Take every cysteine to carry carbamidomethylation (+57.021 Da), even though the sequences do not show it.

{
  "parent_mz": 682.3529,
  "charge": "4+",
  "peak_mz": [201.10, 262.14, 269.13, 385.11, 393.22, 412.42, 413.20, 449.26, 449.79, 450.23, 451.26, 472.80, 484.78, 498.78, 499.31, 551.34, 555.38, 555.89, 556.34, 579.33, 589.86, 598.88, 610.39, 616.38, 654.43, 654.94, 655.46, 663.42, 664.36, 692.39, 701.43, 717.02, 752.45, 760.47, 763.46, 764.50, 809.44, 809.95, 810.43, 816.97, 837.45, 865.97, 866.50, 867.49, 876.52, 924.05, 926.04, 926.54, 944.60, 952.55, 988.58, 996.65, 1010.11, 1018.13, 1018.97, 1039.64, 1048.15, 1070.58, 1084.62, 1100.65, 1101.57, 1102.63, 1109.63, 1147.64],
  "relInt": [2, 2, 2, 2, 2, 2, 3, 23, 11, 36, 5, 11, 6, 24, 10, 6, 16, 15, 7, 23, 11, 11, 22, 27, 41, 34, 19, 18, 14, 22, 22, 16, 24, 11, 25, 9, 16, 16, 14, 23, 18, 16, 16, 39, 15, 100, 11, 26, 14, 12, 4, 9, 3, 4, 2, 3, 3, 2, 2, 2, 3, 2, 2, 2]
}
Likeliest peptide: AIAREEQVVLSEPAEDLLALEGMDK (0.99)
Formula: C117H196N30O42S | Mass error: -0.7 ppm | Matched intensity: 39% | Bonds covered: 13 of 24 | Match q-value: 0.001 | From protein: Transcription termination/antitermination protein NusA (nusA, A0A1E7YJS0) | Location: 420-444 | Neutral mass: 2725.382 Da | Order not shown by the fragments: A1-R4, E5-V8, P13-L17, D24-K25
Fragment annotation: b12-H2O²⁺ = 654.43 | y4 = 450.23 | y7 = 763.46 | b9²⁺ = 498.78 | b8²⁺ = 449.26 | y5 = 579.33 | y13²⁺ = 701.43 | y6 = 692.39 | b12²⁺ = 663.42 | y16²⁺ = 865.97 | b10²⁺ = 555.38 | y15²⁺ = 809.44 | y8 = 876.52 | b11²⁺ = 598.88 | b17²⁺ = 926.04 | y7 M+1 = 764.50 | b9 = 996.65 | y4 M+1 = 451.26 | b19²⁺ = 1018.13 | b4 = 412.42 | b10 = 1109.63 | y3 = 393.22 | y2 = 262.14

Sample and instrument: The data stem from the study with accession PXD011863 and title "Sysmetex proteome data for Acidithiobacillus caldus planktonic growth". Sample source (organism): Acidithiobacillus caldus. Sample conditions: material: planktonic cells. The peptides result from digestion with trypsin. The mass spectrometer was LTQ Orbitrap Elite. Low-resolution MS/MS; allow 0.5 m/z on fragment masses.